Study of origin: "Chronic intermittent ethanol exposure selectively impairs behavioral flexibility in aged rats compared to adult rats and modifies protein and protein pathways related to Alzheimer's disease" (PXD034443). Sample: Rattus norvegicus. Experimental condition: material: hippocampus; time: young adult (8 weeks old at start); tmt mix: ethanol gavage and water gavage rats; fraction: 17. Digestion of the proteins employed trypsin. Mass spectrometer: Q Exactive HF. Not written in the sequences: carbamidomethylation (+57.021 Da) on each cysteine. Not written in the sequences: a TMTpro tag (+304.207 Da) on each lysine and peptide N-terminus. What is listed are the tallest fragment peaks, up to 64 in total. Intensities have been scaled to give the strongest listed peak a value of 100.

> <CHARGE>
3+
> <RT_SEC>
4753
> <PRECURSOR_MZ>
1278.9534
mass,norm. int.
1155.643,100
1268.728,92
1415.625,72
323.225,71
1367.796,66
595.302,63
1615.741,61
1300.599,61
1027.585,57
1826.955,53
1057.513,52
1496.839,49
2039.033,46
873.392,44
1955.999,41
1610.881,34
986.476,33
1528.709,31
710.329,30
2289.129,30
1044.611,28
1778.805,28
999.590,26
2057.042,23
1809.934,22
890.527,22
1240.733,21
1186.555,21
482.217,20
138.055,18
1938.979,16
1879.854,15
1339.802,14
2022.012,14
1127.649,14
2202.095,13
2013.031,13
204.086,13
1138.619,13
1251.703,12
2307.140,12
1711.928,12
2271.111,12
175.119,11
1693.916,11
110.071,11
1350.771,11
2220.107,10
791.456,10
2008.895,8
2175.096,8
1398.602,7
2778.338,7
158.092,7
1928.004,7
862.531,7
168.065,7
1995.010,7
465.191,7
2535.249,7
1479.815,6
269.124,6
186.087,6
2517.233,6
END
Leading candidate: NATLSVHQLVENTDETYSIDNEALYDICFR
Certainty: 99%
Modified residues: only the fixed ones
Molecular formula: C160[13C]7H257N41[15N]2O58S
Calculated monoisotopic mass: 3833.8379 Da
Error: +0.1 ppm
Explained intensity: 88%
Cleavages seen: 24 of 29
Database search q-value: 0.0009
Observed mass: 3833.838 Da
Peptide ends: one end was not made by the enzyme
Order not fixed by the main ion series: N1-S5, C28-F29
Identified fragments:
* 110.071 = immonium H
* 158.092 = y_1-17
* 175.119 = y_1
* 465.191 = y_3-17
* 482.217 = y_3
* 595.302 = y_4
* 710.329 = y_5
* 791.456 = b_5
* 862.531 = a_6
* 873.392 = y_6
* 890.527 = b_6
* 986.476 = y_7
* 999.590 = a_7
* 1027.585 = b_7
* 1057.513 = y_8
* 1127.649 = a_8
* 1138.619 = b_8-17
* 1155.643 = b_8
* 1186.555 = y_9
* 1240.733 = a_9
* 1251.703 = b_9-17
* 1268.728 = b_9
* 1300.599 = y_10
* 1339.802 = a_10
* 1350.771 = b_10-17
* 1367.796 = b_10
* 1398.602 = y_11-17
* 1415.625 = y_11
* 1479.815 = b_11-17
* 1496.839 = b_11
* 1528.709 = y_12
* 1610.881 = b_12
* 1615.741 = y_13
* 1693.916 = b_13-18
* 1711.928 = b_13
* 1778.805 = y_14
* 1809.934 = b_14-17
* 1826.955 = b_14
* 1879.854 = y_15
* 1928.004 = a_15
* 1938.979 = b_15-17
* 1955.999 = b_15
* 2008.895 = y_16
* 2039.033 = b_16-18
* 2057.042 = b_16
* 2202.095 = b_17-18
* 2220.107 = b_17
* 2289.129 = b_18-18
* 2307.140 = b_18
* 2517.233 = b_20-18
* 2535.249 = b_20
* 2778.338 = b_22